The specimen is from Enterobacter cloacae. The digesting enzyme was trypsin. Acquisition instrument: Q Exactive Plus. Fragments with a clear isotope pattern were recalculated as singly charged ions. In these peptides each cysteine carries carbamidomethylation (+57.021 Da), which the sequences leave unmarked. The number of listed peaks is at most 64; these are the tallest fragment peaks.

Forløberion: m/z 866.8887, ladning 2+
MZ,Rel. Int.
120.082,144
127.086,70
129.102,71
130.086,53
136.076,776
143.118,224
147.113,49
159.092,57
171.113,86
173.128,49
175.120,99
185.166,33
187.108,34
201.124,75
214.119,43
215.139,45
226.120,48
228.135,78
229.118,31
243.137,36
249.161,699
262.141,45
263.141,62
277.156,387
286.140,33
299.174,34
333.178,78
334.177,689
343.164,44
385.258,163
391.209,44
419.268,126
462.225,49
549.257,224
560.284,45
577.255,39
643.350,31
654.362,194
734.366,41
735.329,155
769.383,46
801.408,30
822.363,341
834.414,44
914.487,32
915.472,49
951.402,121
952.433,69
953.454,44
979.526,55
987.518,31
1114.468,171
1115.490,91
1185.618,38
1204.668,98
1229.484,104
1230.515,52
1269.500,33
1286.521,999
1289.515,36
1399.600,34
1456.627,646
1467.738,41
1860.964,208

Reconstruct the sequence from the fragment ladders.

Given a precursor m/z of 866.8887 and a charge of 2+, the neutral mass equals 1731.763 Da.

y ions: C-terminus first, starting mass water plus a proton (19.018):
y1 147.113: +128.095 = K
y2 262.141: +115.028 = D
y3 333.178: +71.037 = A
y4 462.225: +129.047 = E
y5 549.257: +87.032 = S
y6 735.329: +186.072 = W
y7 822.363: +87.034 = S
y8 951.402: +129.039 = E
y9 1114.468: +163.066 = Y
y10 1229.484: +115.016 = D
y11 1286.521: +57.037 = G
y12 1399.600: +113.079 = L/I
y13 1456.627: +57.027 = G
Between the last y ion and the whole peptide (MH+): 276.14 = maybe L/I + Y; order not shown

b fragments, read from the N-terminus, starting with one proton (1.007):
b2 277.156: +276.149 = maybe L/I + Y; order not shown
b3 334.177: +57.021 = G

These steps get as far as [276.149]GLGDYESWSEADK, leaving the gaps open. Read L as L or I.

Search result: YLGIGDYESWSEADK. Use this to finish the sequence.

Gap 276.149 -> YL (276.147)
The whole peptide comes to 1731.763 Da, against 1731.763 measured.

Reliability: confident, 99%
Peak labels: 147.113 y1 +K, 262.141 y2 +D, 333.178 y3 +A, 462.225 y4 +E, 549.257 y5 +S, 735.329 y6 +W, 822.363 y7 +S, 951.402 y8 +E, 1114.468 y9 +Y, 1229.484 y10 +D, 1286.521 y11 +G, 1399.600 y12 +I, 1456.627 y13 +G, 277.156 b2 +YL, 334.177 b3 +G, 129.102 y1-H2O, 130.086 y1-NH3, 1269.500 y11-NH3, 249.161 a2, 143.118 LG-CO internal, 171.113 LG internal, 228.135 GIG internal, 286.140 IGD internal, 343.164 GIGD internal, 136.076 imm. Y, 159.092 imm. W